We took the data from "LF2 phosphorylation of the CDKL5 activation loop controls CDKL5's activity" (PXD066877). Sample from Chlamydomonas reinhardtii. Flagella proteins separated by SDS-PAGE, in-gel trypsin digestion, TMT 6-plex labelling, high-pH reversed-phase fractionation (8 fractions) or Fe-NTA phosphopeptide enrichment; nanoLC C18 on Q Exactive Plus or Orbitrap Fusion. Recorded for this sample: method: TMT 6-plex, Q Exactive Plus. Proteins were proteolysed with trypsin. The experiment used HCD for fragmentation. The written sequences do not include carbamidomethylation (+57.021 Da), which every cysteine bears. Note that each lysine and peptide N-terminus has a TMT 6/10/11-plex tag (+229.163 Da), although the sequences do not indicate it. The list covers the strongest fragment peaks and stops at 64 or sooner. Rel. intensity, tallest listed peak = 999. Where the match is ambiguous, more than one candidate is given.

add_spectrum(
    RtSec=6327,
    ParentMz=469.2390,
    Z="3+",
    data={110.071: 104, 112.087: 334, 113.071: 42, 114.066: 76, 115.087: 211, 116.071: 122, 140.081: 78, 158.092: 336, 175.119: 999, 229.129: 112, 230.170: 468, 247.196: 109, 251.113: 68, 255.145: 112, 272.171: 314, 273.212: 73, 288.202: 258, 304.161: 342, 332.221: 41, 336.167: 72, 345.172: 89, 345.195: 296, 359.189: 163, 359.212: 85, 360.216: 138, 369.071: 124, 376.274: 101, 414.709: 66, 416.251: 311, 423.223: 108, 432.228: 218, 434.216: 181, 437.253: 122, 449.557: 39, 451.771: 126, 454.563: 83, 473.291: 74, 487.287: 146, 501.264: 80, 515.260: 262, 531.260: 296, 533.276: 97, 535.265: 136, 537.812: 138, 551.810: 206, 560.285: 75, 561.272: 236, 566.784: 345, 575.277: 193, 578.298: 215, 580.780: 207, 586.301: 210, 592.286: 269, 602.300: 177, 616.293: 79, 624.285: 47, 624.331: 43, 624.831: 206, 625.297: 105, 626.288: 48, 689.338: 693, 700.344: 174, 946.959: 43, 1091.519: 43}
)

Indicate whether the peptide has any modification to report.
The answer is no.

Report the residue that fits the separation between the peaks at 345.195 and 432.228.
They sit 87.033 apart, and that matches serine (S) (residue mass 87.032).

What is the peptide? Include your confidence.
{"DSERPGTGMAR": "firm"}

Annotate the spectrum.
Imm-R-NH3 112.09
y1-NH3 158.09
y1 175.12
y2-NH3 229.13
tag ion 230.17
y7-H2O(2+) 336.17
y7(2+) 345.17
b1 345.20
b4(2+) 359.19
y8-NH3(2+) 414.71
y8(2+) 423.22
b2 432.23
y4 434.22
b8(2+) 515.26
y10(2+) 531.26
a3 533.28
y5 535.27
b3 561.27
b9(2+) 580.78
y6 592.29
b10(2+) 616.29
y7 689.34
b4-NH3 700.34

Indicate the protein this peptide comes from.
EF-hand domain-containing protein (CHLRE_12g505250v5, A8IJV3), residues 220 to 230.

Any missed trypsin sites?
Count: 0.

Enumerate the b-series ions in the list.
b1, b2, b3, b4, b8, b9 and b10.

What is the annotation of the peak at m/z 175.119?
The ion y1 gives the peak at m/z 175.119; it corresponds to the last residue (R), charge 1+.